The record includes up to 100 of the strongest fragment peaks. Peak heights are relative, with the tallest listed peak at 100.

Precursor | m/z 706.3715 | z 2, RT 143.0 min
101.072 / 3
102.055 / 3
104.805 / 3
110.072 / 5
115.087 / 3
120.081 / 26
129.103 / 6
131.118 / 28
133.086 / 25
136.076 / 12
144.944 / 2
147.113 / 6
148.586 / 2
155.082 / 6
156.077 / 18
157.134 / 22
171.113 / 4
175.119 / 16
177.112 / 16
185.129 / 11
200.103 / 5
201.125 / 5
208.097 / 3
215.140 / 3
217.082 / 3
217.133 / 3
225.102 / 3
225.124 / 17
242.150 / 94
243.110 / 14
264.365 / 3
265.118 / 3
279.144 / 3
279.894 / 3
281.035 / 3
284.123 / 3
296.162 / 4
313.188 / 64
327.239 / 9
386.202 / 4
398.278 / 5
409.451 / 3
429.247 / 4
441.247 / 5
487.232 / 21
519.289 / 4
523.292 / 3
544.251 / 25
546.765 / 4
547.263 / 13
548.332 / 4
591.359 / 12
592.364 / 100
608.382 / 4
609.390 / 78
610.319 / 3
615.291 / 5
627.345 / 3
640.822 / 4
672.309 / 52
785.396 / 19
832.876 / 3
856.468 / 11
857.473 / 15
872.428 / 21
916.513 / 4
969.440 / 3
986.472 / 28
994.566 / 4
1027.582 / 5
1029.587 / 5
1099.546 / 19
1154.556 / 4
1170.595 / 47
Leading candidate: IQALNSLGAGPFSH
Probability: 99%
PTMs: none | Elemental formula: C63H98N18O19 | Intensity explained: 56% | Backbone bonds with an ion: 11 of 13 | From protein: Fibronectin type-III domain-containing protein 3A (FNDC3A, Q9Y2H6) | Position in protein: 928-941 | Organism: Homo sapiens | Neutral mass: 1410.728 Da | Order not fixed by the main ion series: I1-Q2, P11-F12
Identified fragments: {"y1": 156.077, "y2": 243.110, "y4": 487.232, "y5": 544.251, "y6": 615.291, "y7": 672.309, "y8": 785.396, "y9": 872.428, "y10": 986.472, "y11": 1099.546, "y12": 1170.595, "b2": 242.150, "b3": 313.188, "b6": 627.345, "y2-H2O": 225.102, "y10-NH3": 969.440, "y13-H2O^2": 640.822, "b2-NH3": 225.124, "b3-NH3": 296.162, "b5-NH3": 523.292, "b6-NH3": 610.319, "int(GP)": 155.082, "int(AL-CO)": 157.134, "int(LG)": 171.113, "int(AL)": 185.129, "int(QA)": 200.103, "int(SL)": 201.125, "int(ALNS)": 386.202, "imm. Q": 101.072, "imm. H": 110.072, "imm. F": 120.081}

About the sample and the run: Origin (species): Homo sapiens. Recorded for this sample: method: Q Exactive, LC-MS/MS. Precursors were fragmented using HCD.